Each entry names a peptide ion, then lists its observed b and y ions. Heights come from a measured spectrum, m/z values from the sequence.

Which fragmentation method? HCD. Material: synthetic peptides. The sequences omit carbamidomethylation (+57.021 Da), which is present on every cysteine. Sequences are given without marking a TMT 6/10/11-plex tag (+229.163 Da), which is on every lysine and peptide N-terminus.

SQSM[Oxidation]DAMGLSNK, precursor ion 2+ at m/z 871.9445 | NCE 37
BEGIN PEAKS
"317.2022","63" b1
"376.2757","77" y1
"445.2608","58" b2
"490.3187","52" y2
"532.2928","43" b3
"577.3507","88" y3
"679.3282","3" b4
"690.4348","22" y4
"747.4562","88" y5
"794.3552","28" b5
"865.3923","12" b6
"878.4967","45" y6
"949.5338","100" y7
"996.4328","9" b7
"1053.4542","9" b8
"1064.5608","31" y8
"1166.5383","6" b9
"1253.5703","3" b10
"1298.6282","3" y10
"1367.6133","5" b11
END PEAKS

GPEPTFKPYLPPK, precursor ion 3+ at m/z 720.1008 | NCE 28
BEGIN PEAKS
"285.6943","8" y3²⁺
"287.1917","9" b1
"376.2757","19" y1
"472.2943","1" y6²⁺
"473.3285","11" y2
"513.2870","20" b3
"570.3813","85" y3
"608.3605","100" b7²⁺
"650.9233","11" y7²⁺
"656.8869","3" b8²⁺
"683.4653","11" y4
"711.3875","4" b5
"738.4186","34" b9²⁺
"794.9606","95" b10²⁺
"823.5078","21" y10²⁺
"843.4870","2" b11²⁺
"858.4559","3" b6
"936.5554","6" y12²⁺
"943.5814","24" y6
"1215.7137","2" b7
END PEAKS

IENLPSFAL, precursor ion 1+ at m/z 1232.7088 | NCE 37
BEGIN PEAKS
"203.1390","1" y2
"343.2543","24" b1
"472.2969","50" b2
"534.2922","3" y5
"586.3398","100" b3
"699.4238","24" b4
"796.4766","2" b5
"883.5087","4" b6
"1030.5770","2" b7
END PEAKS

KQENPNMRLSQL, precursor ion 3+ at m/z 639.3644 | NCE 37
BEGIN PEAKS
"132.1019","8" y1
"260.1605","4" y2
"294.2177","26" b1²⁺
"347.1925","3" y3
"358.2470","22" b2²⁺
"422.7683","62" b3²⁺
"460.2766","1" y4
"479.7897","100" b4²⁺
"528.3161","11" b5²⁺
"585.3376","52" b6²⁺
"587.4281","6" b1
"616.3777","5" y5
"650.8578","21" b7²⁺
"715.4867","4" b2
"728.9084","3" b8²⁺
"747.4182","8" y6
"828.9664","4" b10²⁺
"861.4611","8" y7
"892.9957","2" b11²⁺
"958.5139","42" y8
"1072.5568","19" y9
"1201.5994","6" y10
"1329.6580","6" y11
END PEAKS

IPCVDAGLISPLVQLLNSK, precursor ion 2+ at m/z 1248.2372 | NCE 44
BEGIN PEAKS
"343.2543","100" b1
"376.2757","37" y1
"440.3070","3" b2
"463.3078","30" y2
"577.3507","27" y3
"600.3377","13" b3
"690.4348","20" y4
"699.4061","5" b4
"803.5188","13" y5
"814.4330","22" b5
"885.4702","9" b6
"931.5774","8" y6
"942.4916","31" b7
"1028.5873","3" y17²⁺
"1030.6458","5" y7
"1055.5757","20" b8
"1143.7299","1" y8
"1168.6598","6" b9
"1240.7826","5" y9
"1255.6918","5" b10
"1327.8147","3" y10
END PEAKS

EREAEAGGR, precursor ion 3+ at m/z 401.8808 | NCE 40
BEGIN PEAKS
"175.1190","63" y1
"232.1404","9" y2
"258.1606","28" b2²⁺
"289.1619","50" y3
"322.6819","13" b3²⁺
"359.2128","18" b1
"360.1990","100" y4
"422.7217","36" b5²⁺
"423.2148","32" y8²⁺
"458.2403","15" b6²⁺
"486.7510","29" b7²⁺
"489.2416","38" y5
"515.2618","23" b8²⁺
"560.2787","31" y6
"689.3213","18" y7
"844.4362","3" b5
END PEAKS

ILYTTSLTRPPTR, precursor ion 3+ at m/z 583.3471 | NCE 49
BEGIN PEAKS
"175.1190","65" y1
"187.1133","1" y3²⁺
"235.6397","3" y4²⁺
"276.1666","3" y2
"343.2543","78" b1
"373.2194","16" y3
"420.7561","2" y7²⁺
"456.3383","100" b2
"470.2722","66" y4
"565.3198","2" y10²⁺
"619.4017","38" b3
"646.8515","3" y11²⁺
"720.4493","14" b4
"821.4970","4" b5
"908.5291","3" b6
END PEAKS

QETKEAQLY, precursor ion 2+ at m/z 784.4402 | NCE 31
BEGIN PEAKS
"182.0812","3" y1
"295.1652","1" y2
"358.2288","10" b1
"473.2921","6" b4²⁺
"487.2714","10" b2
"537.8134","21" b5²⁺
"573.3320","22" b6²⁺
"588.3190","3" b3
"637.3613","100" b7²⁺
"693.9033","60" b8²⁺
"980.5614","3" y6
"1074.6195","4" b5
"1081.6091","8" y7
"1145.6566","5" b6
"1210.6517","7" y8
"1273.7152","3" b7
END PEAKS

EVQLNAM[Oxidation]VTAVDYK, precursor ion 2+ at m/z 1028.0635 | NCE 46
BEGIN PEAKS
"359.2128","100" b1
"376.2757","25" y1
"458.2812","52" b2
"539.3391","50" y2
"586.3398","64" b3
"654.3660","10" y3
"699.4238","17" b4
"753.4344","4" y4
"813.4668","21" b5
"824.4716","7" y5
"884.5039","9" b6
"925.5192","3" y6
END PEAKS

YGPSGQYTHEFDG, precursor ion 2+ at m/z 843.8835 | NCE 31
BEGIN PEAKS
"191.0663","3" y2
"393.2336","10" b1
"450.2550","11" b2
"604.2361","18" y5
"610.7985","48" b9²⁺
"634.3398","8" b4
"675.3198","100" b10²⁺
"691.3613","5" b5
"705.2839","8" y6
"748.8540","20" b11²⁺
"806.3675","40" b12²⁺
"819.4199","32" b6
"982.4832","29" b7
"1083.5309","59" b8
END PEAKS

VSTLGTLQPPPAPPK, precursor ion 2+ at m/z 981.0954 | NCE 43
BEGIN PEAKS
"329.2386","30" b1
"376.2757","84" y1
"416.2707","28" b2
"473.3285","46" y2
"517.3184","34" b3
"570.3813","100" y3
"630.4024","16" b4
"641.4184","12" y4
"687.4238","31" b5
"738.4711","10" y5
"788.4716","57" b6
"835.5239","23" y6
"901.5556","21" b7
"932.5767","9" y7
"1029.6141","26" b8
END PEAKS

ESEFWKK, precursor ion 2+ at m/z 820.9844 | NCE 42
BEGIN PEAKS
"359.2128","63" b1
"376.2757","83" y1
"446.2448","39" b2
"533.8443","7" y4²⁺
"575.2874","100" b3
"598.3656","2" y5²⁺
"633.3502","2" b6²⁺
"641.8817","4" y6²⁺
"722.3558","60" b4
"733.5336","31" y2
"908.4351","16" b5
"919.6129","15" y3
"1066.6814","9" y4
"1265.6930","5" b6
"1282.7560","6" y6
END PEAKS